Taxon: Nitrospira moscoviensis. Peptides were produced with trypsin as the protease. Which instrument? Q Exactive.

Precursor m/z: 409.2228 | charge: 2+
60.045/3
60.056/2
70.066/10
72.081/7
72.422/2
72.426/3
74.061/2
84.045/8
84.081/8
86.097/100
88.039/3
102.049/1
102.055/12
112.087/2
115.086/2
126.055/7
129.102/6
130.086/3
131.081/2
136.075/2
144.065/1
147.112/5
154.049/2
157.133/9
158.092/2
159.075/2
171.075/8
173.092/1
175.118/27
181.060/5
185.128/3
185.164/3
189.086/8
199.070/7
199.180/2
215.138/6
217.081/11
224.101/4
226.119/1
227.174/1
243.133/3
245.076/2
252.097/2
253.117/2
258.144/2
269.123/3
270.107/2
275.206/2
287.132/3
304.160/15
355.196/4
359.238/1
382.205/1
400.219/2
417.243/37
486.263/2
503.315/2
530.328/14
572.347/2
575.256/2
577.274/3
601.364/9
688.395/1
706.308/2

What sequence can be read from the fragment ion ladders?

The precursor has m/z 409.2228 and charge 2+, which gives a neutral mass of 816.431 Da.

y fragments, read from the C-terminus, starting with one water and one proton (19.018):
y1 175.118: +156.100 = R
y2 304.160: +129.042 = E
y3 417.243: +113.083 = L/I
y4 530.328: +113.085 = L/I
y5 601.364: +71.036 = A
y6 688.395: +87.031 = S
From the last y ion to the intact peptide (MH+): 129.04 = E

Matched peptide: ESALLER. Calculated mass: 816.434 Da. Caveat: nothing in these steps tells L from I.

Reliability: 99%
Identified fragments:
175.12 → y1
304.16 → y2
417.24 → y3
530.33 → y4
601.36 → y5
688.40 → y6
217.08 → b2
158.09 → y1-NH3
287.13 → y2-NH3
199.07 → b2-H2O
270.11 → b3-H2O
102.06 → a1
189.09 → a2
400.22 → p-H2O²⁺
131.08 → int. SA-CO
157.13 → int. AL-CO
159.08 → int. SA
185.13 → int. AL
199.18 → int. LL-CO
215.14 → int. LE-CO
227.17 → int. LL
243.13 → int. LE
60.05 → imm(S)
84.05 → imm(E-H2O)
86.10 → imm(L/I)
112.09 → imm(R-NH3)